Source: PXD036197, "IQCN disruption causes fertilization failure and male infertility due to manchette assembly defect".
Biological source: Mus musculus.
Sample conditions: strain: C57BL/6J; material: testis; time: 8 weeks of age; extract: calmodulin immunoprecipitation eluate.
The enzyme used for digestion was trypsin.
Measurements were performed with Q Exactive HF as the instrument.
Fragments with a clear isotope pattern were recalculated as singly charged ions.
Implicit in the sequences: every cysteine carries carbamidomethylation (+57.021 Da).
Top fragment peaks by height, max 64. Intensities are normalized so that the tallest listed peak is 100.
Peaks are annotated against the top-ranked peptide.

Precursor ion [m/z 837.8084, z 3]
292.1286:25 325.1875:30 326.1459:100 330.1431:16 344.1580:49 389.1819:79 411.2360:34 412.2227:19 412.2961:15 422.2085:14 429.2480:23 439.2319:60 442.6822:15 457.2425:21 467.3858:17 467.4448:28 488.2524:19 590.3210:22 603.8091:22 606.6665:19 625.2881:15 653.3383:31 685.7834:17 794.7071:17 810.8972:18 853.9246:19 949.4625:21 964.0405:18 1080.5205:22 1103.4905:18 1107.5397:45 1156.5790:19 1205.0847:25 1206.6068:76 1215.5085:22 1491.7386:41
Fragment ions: y8++ 439.2319, y10 1107.5397, y11 1206.6068, y11++ 603.8091
Top candidate: TLLPLLAALLQASVETSGEIALCK
Certainty: tentative, 60%
Could also be: something else [tentative, 40%]